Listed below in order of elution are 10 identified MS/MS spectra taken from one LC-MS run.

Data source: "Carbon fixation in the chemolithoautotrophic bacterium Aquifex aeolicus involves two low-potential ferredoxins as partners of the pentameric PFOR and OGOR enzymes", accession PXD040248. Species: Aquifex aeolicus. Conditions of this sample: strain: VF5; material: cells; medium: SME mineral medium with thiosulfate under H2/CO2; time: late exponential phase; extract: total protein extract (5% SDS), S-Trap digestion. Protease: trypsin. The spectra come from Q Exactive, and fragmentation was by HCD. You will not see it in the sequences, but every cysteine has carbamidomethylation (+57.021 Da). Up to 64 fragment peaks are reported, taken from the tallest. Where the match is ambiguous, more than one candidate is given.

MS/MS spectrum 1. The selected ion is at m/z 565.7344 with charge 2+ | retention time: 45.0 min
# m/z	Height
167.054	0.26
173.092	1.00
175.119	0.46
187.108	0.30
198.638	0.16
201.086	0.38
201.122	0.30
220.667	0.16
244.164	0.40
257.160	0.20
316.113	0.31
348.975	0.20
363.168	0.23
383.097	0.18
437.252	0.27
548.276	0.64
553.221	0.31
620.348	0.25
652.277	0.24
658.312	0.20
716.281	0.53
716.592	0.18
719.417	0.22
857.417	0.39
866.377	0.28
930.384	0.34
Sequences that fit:
1. AEDVYM[Oxidation]CAR | 99%
Chemical formula: C45H71N13O17S2
Theoretical neutral mass: 1129.4532 Da
Error: +0.9 ppm
Order taken from the database: A1-E2, M6-A8
Fragment matches:
y1 +R 175.119
y4 +M[Oxidation]CA 553.221
y5 +Y 716.281
y7 +DV 930.384
b2 +AE 201.086
b3 +D 316.113
y7-CH4SO 866.377
a2 173.092

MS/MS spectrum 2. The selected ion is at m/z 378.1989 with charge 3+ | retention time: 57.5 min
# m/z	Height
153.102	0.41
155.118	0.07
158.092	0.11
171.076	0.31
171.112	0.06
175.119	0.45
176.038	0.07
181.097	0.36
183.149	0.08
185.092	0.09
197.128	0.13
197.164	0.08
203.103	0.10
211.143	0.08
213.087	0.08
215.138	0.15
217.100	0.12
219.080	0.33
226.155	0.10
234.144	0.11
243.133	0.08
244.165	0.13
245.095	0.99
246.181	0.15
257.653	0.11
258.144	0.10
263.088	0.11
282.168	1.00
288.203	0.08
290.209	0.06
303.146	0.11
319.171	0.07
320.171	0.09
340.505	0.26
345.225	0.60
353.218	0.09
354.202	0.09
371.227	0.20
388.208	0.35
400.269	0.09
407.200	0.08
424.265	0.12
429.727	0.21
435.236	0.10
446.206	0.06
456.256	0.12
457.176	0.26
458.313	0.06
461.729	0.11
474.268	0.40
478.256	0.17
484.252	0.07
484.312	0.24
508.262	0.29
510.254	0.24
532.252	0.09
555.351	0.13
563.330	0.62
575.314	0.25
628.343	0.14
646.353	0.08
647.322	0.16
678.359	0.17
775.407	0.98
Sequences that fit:
1. IPM[Oxidation]PDYRPK | 99%
Chemical formula: C51H81N13O14S
Theoretical neutral mass: 1131.5747 Da
Error: +0.2 ppm
Order taken from the database: P8-K9
Fragment matches:
y2 +PK 244.165
y3 +R 400.269
y4 +Y 563.330
y4²⁺ 282.168
y5 +D 678.359
y6 +P 775.407
y6²⁺ 388.208
y7²⁺ +M[Oxidation] 461.729
y8²⁺ +P 510.254
y8³⁺ 340.505
b2 +IP 211.143
y2-H2O 226.155
y7-CH4SO²⁺ 429.727
y8-CH4SO²⁺ 478.256
a2 183.149
internal PM[Oxidation]PD 457.176
internal PDYR 532.252

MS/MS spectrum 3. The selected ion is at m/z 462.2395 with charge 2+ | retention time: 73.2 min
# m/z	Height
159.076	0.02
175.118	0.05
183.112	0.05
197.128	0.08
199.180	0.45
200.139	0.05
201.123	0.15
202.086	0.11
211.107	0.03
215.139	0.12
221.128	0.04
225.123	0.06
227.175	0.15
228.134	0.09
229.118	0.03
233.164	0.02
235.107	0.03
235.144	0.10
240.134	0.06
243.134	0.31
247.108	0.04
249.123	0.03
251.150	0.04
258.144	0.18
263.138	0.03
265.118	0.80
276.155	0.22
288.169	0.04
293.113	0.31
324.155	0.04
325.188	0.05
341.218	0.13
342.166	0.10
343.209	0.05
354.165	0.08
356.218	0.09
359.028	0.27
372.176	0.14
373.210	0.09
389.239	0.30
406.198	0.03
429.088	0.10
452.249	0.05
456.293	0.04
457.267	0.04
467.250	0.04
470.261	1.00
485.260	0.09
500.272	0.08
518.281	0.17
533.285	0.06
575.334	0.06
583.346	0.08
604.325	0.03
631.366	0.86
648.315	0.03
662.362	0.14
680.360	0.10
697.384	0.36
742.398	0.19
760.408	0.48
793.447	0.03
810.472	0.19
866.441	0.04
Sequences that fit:
1. YELELEK | 99%
Chemical formula: C42H66N8O15
Theoretical neutral mass: 922.4648 Da
Error: -0.3 ppm
Order taken from the database: E6-K7
Fragment matches:
y2 +EK 276.155
y3 +L 389.239
y4 +E 518.281
y5 +L 631.366
y6 +E 760.408
b2 +YE 293.113
b3 +L 406.198
y2-H2O 258.144
y4-H2O 500.272
y6-H2O 742.398
a2 265.118
internal ELE-H2O 354.165
internal LEL 356.218
internal ELE 372.176
internal ELEL 485.260

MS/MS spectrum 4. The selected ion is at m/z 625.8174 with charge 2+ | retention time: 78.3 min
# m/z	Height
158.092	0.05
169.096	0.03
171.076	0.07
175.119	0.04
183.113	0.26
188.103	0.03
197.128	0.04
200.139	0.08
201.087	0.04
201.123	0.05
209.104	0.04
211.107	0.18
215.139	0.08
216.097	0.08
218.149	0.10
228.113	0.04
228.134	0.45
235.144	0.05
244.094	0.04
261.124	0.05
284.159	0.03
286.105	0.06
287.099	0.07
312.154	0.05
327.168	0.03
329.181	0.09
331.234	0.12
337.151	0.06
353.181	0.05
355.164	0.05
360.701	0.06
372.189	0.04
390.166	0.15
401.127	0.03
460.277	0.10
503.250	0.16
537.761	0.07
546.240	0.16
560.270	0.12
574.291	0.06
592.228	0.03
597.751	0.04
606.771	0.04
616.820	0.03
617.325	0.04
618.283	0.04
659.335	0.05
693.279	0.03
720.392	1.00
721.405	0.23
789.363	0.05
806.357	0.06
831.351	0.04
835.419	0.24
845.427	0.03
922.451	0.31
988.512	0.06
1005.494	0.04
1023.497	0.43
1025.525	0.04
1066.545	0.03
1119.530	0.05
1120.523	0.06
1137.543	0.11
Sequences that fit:
1. LNTSDPYELAK | 99%
Chemical formula: C55H87N13O20
Theoretical neutral mass: 1249.6190 Da
Error: +1.0 ppm
Order taken from the database: P6-Y7, A10-K11
Fragment matches:
y2 +AK 218.149
y3 +L 331.234
y4 +E 460.277
y6 +PY 720.392
y6²⁺ 360.701
y7 +D 835.419
y8 +S 922.451
y9 +T 1023.497
y10 +N 1137.543
b2 +LN 228.134
b3 +T 329.181
y2-NH3 201.123
y9-H2O 1005.494
y9-H2O²⁺ 503.250
y10-H2O 1119.530
y10-NH3 1120.523
y10-H2O²⁺ 560.270
b2-NH3 211.107
b3-NH3 312.154
a2 200.139
internal NT-CO 188.103
internal NT 216.097
internal PY 261.124
internal PYE 390.166
internal PYELA 574.291

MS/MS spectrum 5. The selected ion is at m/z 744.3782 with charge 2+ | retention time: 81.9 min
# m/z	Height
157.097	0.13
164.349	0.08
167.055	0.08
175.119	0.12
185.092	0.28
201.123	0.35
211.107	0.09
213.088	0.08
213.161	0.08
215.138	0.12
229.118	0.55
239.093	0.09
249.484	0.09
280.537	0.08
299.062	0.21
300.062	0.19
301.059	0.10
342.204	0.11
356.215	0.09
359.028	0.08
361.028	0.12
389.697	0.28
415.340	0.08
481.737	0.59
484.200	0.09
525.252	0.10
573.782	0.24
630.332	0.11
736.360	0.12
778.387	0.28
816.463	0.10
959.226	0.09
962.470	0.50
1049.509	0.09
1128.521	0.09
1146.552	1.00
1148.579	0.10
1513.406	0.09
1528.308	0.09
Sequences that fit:
1. EVIPSPSPYTNAGR | 90%
Chemical formula: C65H102N18O22
Theoretical neutral mass: 1486.7416 Da
Error: +0.2 ppm
Order taken from the database: E1-V2, P6-S7, P8-G13
Fragment matches:
y1 +R 175.119
y7 778.387
y7²⁺ 389.697
y9 +PS 962.470
y9²⁺ 481.737
y10 +S 1049.509
y10²⁺ 525.252
y11 +P 1146.552
y11²⁺ 573.782
y12²⁺ +I 630.332
b2 +EV 229.118
b3 +I 342.204
b2-H2O 211.107
a2 201.123
internal PS-CO 157.097
internal PS 185.092
internal VI 213.161

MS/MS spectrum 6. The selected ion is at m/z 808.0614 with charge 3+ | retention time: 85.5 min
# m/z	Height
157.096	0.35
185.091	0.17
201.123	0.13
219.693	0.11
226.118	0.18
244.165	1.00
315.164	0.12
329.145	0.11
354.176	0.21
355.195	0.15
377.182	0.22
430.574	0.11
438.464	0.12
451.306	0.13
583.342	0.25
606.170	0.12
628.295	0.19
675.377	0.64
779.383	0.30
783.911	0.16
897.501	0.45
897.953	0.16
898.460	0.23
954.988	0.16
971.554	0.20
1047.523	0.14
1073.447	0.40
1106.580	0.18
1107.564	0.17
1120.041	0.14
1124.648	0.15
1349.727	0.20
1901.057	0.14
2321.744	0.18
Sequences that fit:
1. SPGSDAINDTDPQQVGKEPLEPK | 90%
Chemical formula: C102H164N28O40
Theoretical neutral mass: 2421.1660 Da
Error: -1.5 ppm
Order taken from the database: S1-P2, G3-S4, D5-I7, N8-D11, P12-Q13, Q14-V15, G16-E18, P19-E21, P22-K23
Fragment matches:
y2 +PK 244.165
y5 +PLE 583.342
y8 +GKE 897.501
y10 +QV 1124.648
y12 +PQ 1349.727
y12²⁺ 675.377
y16²⁺ 897.953
y19²⁺ +DAI 1047.523
b2 +SP 185.091
b4 +GS 329.145
b7 +DAI 628.295
b11 1073.447
y3-H2O 355.195
a2 157.096
internal PQ 226.118
internal GKE 315.164
internal PQQ 354.176
y16²⁺ 13C 898.460

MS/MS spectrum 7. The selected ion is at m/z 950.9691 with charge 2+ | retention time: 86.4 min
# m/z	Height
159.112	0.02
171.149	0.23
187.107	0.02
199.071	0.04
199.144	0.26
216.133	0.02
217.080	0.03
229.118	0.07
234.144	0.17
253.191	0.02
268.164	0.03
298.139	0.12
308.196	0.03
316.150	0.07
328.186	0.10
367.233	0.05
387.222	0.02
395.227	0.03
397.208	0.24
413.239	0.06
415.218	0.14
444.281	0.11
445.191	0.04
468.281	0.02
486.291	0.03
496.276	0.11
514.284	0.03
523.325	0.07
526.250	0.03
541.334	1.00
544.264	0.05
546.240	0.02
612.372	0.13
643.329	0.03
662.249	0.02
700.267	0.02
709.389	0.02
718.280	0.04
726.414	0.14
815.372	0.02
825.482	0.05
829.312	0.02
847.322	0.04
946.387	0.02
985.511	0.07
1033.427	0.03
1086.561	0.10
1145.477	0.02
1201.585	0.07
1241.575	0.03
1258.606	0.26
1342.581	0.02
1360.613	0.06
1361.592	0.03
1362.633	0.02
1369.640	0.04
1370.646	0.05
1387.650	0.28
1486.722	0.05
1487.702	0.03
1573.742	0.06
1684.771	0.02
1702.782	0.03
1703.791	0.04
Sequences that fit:
1. VVESVEGDTCVNAPPISK | 99%
Chemical formula: C80H133N21O30S
Theoretical neutral mass: 1899.9248 Da
Error: -0.6 ppm
Order taken from the database: P15-I16, S17-K18
Fragment matches:
y2 +SK 234.144
y4 +PI 444.281
y5 +P 541.334
y6 +A 612.372
y7 +N 726.414
y8 +V 825.482
y9 +C 985.511
y10 +T 1086.561
y11 +D 1201.585
y12 +G 1258.606
y13 +E 1387.650
y14 +V 1486.722
y15 +S 1573.742
y16 +E 1702.782
b2 +VV 199.144
b3 +E 328.186
b4 +S 415.218
b5 +V 514.284
b6 +E 643.329
b8 +GD 815.372
b13 1360.613
y2-H2O 216.133
y5-H2O 523.325
y7-NH3 709.389
y12-NH3 1241.575
y13-H2O 1369.640
y16-H2O 1684.771
b4-H2O 397.208
b5-H2O 496.276
b13-H2O 1342.581
a2 171.149
a4 387.222
a5 486.291
internal SV-CO 159.112
internal SV 187.107
internal ES-H2O 199.071
internal ES 217.080
internal VE 229.118
internal VES-H2O 298.139
internal PPI 308.196
internal VES 316.150
internal PPIS 395.227
internal ESVE 445.191
y13-H2O 13C 1370.646
y16 13C 1703.791

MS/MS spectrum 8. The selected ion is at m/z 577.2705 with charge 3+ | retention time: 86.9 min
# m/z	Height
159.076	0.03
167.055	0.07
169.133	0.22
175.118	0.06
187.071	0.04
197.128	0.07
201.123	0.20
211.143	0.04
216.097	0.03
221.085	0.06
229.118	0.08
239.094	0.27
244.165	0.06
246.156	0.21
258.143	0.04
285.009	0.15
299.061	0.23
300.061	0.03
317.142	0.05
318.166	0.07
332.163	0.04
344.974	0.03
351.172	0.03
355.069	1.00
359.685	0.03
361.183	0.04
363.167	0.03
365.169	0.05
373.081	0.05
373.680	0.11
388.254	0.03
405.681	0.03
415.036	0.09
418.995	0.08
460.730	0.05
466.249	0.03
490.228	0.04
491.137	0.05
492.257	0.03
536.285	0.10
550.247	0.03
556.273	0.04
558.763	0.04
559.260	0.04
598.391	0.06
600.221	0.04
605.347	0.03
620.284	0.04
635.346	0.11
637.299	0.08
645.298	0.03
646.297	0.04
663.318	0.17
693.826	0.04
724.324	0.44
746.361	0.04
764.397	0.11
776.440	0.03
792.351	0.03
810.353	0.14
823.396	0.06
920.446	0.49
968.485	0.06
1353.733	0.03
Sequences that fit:
1. GSHNGPLM[Oxidation]PVSFEDAR | 99%
Chemical formula: C73H112N22O25S
Theoretical neutral mass: 1728.7890 Da
Error: +0.4 ppm
Order taken from the database: G1-L7
Fragment matches:
y1 +R 175.118
y2 +A 246.156
y3 +D 361.183
y4 +E 490.228
y5 +F 637.299
y6 +S 724.324
y7 +V 823.396
y8 +P 920.446
y8²⁺ 460.730
b7 663.318
b7²⁺ 332.163
b8 +M[Oxidation] 810.353
b8²⁺ 405.681
b7-H2O 645.298
b7-NH3 646.297
b8-CH4SO 746.361
b8-H2O 792.351

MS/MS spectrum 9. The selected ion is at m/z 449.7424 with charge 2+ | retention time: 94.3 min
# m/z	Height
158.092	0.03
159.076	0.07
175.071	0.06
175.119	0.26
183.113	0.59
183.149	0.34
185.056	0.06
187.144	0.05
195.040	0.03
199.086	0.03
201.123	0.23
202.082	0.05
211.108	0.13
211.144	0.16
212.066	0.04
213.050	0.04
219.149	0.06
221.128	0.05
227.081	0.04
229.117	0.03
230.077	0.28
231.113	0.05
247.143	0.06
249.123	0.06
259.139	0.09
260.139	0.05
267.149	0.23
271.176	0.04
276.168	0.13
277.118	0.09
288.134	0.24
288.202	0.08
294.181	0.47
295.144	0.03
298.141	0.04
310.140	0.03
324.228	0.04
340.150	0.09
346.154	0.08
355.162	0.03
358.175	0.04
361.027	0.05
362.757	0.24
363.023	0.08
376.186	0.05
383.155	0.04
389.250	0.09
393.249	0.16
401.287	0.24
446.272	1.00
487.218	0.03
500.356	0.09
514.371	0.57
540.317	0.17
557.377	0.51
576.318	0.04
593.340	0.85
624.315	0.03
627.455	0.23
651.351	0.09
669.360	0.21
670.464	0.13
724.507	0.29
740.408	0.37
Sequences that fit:
1. GTFFGITR | 99%
Chemical formula: C42H63N11O11
Theoretical neutral mass: 897.4709 Da
Error: -0.7 ppm
Order taken from the database: G1-T2
Fragment matches:
y1 +R 175.119
y2 +T 276.168
y3 +I 389.250
y4 +G 446.272
y5 +F 593.340
y6 +F 740.408
b2 +GT 159.076
y1-NH3 158.092
y2-NH3 259.139
y5-NH3 576.318
b3-H2O 288.134

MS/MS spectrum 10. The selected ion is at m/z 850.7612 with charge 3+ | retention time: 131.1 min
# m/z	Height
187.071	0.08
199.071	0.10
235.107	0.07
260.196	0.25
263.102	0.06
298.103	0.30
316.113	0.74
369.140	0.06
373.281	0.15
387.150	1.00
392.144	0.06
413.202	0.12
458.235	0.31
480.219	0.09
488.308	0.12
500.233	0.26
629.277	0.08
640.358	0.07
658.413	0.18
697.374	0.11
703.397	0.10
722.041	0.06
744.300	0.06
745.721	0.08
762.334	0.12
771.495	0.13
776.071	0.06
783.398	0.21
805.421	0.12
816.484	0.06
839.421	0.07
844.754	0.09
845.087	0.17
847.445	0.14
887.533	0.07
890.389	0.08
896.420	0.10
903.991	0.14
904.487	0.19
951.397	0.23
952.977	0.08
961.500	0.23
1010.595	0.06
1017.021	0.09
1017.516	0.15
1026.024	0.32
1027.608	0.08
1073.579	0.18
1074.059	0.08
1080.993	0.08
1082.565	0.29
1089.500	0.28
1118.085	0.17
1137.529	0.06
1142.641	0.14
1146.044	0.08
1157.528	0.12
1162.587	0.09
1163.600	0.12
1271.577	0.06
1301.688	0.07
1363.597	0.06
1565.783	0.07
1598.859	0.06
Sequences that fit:
1. [Formyl]-ASEALEDLKGDNHDQQLGIDIIK | 85%
Chemical formula: C108H176N30O41
Theoretical neutral mass: 2549.2609 Da
Error: +0.3 ppm
Order taken from the database: A1-S2, G10-D11, G18-I19, I22-K23
Fragment matches:
y2 +IK 260.196
y3 +I 373.281
y4 +D 488.308
y6 +GI 658.413
y7 +L 771.495
y9 +QQ 1027.608
y10 +D 1142.641
y11²⁺ +H 640.358
y12²⁺ +N 697.374
y14 +GD 1565.783
y14²⁺ 783.398
y15²⁺ +K 847.445
y16²⁺ +L 903.991
y17²⁺ +D 961.500
y18²⁺ +E 1026.024
y19²⁺ +L 1082.565
y20²⁺ +A 1118.085
y20³⁺ 745.721
b2 +[Formyl]-AS 187.071
b3 +E 316.113
b4 +A 387.150
b5 +L 500.233
b6 +E 629.277
b7 +D 744.300
b11 1157.528
b12 +N 1271.577
b14²⁺ +HD 762.334
b16²⁺ +QQ 890.389
b20²⁺ 1089.500
b21²⁺ +I 1146.044
y9-NH3 1010.595
y17-NH3²⁺ 952.977
y18-H2O²⁺ 1017.021
y18-NH3²⁺ 1017.516
y19-NH3²⁺ 1074.059
b3-H2O 298.103
b4-H2O 369.140
b20-NH3²⁺ 1080.993
b21-NH3²⁺ 1137.529
precursor-H2O³⁺ 844.754
precursor-NH3³⁺ 845.087
y16²⁺ 13C 904.487